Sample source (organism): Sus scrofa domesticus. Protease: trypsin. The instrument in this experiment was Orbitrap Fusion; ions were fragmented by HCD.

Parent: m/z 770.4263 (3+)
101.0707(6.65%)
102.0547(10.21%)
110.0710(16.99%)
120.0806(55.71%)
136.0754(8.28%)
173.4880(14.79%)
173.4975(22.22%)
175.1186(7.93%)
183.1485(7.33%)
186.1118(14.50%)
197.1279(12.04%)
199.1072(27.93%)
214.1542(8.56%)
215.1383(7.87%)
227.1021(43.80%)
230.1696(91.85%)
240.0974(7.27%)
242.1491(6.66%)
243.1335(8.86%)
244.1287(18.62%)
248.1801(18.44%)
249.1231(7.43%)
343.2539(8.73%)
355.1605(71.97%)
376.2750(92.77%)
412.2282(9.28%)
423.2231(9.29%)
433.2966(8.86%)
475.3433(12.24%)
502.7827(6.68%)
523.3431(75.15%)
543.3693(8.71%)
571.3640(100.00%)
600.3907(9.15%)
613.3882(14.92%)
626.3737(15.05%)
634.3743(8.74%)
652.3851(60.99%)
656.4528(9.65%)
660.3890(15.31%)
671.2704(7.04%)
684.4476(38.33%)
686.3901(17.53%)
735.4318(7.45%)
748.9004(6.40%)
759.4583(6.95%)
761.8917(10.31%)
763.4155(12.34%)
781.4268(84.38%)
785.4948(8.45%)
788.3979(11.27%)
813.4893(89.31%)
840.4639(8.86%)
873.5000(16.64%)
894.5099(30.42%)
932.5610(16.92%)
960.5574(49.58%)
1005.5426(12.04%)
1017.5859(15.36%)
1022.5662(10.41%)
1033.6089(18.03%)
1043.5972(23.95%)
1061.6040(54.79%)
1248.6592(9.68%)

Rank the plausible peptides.
[TMT6plex]-IK[Succinyl]IEFTPEQIEEFK[TMT6plex] 90%

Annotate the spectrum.
Imm-Q 101.0707 | Imm-E 102.0547 | Imm-F 120.0806 | int TP 199.1072 | int QI-28 214.1542 | int IE-28 215.1383 | int PE 227.1021 | whole tag 230.1696 | int QI 242.1491 | int IE 243.1335 | int FT 249.1231 | b1 343.2539 | int PEQ 355.1605 | y1 376.2750 | y6-18^2 502.7827 | y2 523.3431 | a2 543.3693 | b2 571.3640 | y3-18 634.3743 | y3 652.3851 | a3 656.4528 | b3 684.4476 | y10^2 748.9004 | y4-18 763.4155 | y4 781.4268 | a4 785.4948 | b4 813.4893 | y5 894.5099 | a5 932.5610 | b5 960.5574 | y6-17 1005.5426 | y6 1022.5662 | a6 1033.6089 | b6-18 1043.5972 | b6 1061.6040 | y8 1248.6592

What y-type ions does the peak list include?
y1, y2, y3, y4, y5, y6, y8 and y10.

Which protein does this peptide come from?
Myosin light chain 3 (CCDC12, A0A8D1Q231), residues 110 to 123 (not unique: other genes encoding it, 2).

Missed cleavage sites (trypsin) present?
No site was missed.